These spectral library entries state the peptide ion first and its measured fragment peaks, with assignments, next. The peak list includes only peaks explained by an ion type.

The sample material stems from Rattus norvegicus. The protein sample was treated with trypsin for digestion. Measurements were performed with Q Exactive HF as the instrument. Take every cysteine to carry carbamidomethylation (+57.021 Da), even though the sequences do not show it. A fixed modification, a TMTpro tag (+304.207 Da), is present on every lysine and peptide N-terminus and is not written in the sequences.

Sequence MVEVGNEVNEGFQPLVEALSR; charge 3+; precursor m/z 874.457
120.081[11] "imm(F)"
172.071[4] "GN internal"
175.119[5] "y1"
183.149[4] "PL-CO internal"
211.144[4] "PL internal"
226.082[6] "NE-H2O internal"
244.093[14] "NE internal"
262.151[4] "y2"
301.114[11] "GNE internal"
400.182[3] "EVGN internal"
436.255[10] "b1"
446.272[11] "y4"
535.323[14] "b2"
575.314[14] "y5"
664.365[51] "b3"
674.383[10] "y6"
745.424[5] "b4-H2O"
763.433[40] "b4"
787.466[7] "y7"
820.455[29] "b5"
867.494[3] "y8-NH3"
884.519[100] "y8"
934.496[20] "b6"
994.567[7] "y9-H2O"
995.552[8] "y9-NH3"
1012.578[24] "y9"
1035.545[5] "a7"
1045.529[5] "b7-H2O"
1063.540[62] "b7"
1159.646[12] "y10"
1162.609[17] "b8"
1216.667[39] "y11"
1276.652[4] "b9"
1345.710[12] "y12"
1405.695[14] "b10"
1442.729[5] "y13-NH3"
1445.690[4] "b11-NH3"
1459.753[29] "y13"
1558.821[4] "y14"
ID confidence: 0.99

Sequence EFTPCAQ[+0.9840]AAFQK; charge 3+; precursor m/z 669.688
120.081[50] "imm(F)"
201.087[9] "AQ[+0.9840] internal"
230.096[8] "PC-CO internal"
258.091[12] "PC internal"
305.214[11] "tag ion"
329.128[7] "PCA internal"
434.257[8] "b1"
451.320[50] "y1"
458.170[16] "PCAQ[+0.9840] internal"
562.352[13] "y2-NH3"
579.379[28] "y2"
581.326[16] "b2"
664.363[17] "b3-H2O"
682.373[100] "b3"
726.447[31] "y3"
797.485[14] "y4"
868.522[6] "y5"
939.457[21] "b5"
1010.493[13] "b6"
1139.536[11] "b7"
1210.573[7] "b8"
ID confidence: 0.99